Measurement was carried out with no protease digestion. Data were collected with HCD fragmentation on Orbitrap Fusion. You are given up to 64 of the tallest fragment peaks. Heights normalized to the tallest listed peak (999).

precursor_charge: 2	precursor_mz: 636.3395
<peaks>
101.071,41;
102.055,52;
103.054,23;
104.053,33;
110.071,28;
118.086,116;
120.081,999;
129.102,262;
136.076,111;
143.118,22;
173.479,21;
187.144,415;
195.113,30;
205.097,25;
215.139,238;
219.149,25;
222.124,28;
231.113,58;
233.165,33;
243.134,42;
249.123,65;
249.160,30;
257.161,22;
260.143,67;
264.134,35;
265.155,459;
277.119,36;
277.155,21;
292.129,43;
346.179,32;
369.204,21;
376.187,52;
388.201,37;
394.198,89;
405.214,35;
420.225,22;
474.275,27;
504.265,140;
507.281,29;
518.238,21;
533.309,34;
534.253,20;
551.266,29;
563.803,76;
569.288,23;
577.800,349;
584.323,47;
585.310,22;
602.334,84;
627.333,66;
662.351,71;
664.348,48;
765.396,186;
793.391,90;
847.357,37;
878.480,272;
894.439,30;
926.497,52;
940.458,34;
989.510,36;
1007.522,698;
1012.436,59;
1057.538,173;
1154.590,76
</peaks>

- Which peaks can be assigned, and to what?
  immonium Q	101.071
immonium E	102.055
immonium M	104.053
y1	118.086
immonium F	120.081
immonium Y	136.076
a2	187.144
b2	215.139
internal IE	243.134
internal EF-CO	249.123
internal YI-CO	249.160
internal KQ	257.161
internal MK	260.143
internal QY-CO	264.134
y2	265.155
internal EF	277.119
internal YI	277.155
internal QY	292.129
b3	346.179
y3-H2O	376.187
internal MKQ	388.201
y3	394.198
internal QYI	405.214
internal KQY	420.225
b4	474.275
b8^2+	504.265
y4	507.281
internal KQYI	533.309
internal QYIE	534.253
internal MKQY	551.266
b9-NH3^2+	569.288
b9^2+	577.800
b5-H2O	584.323
b5-NH3	585.310
b5	602.334
parent-H2O^2+	627.333
b6	765.396
b7	878.480
y7	926.497
b8-H2O	989.510
b8	1007.522
y8	1057.538
b9	1154.590

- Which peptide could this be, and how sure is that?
  TLMKQYIEFV - 99%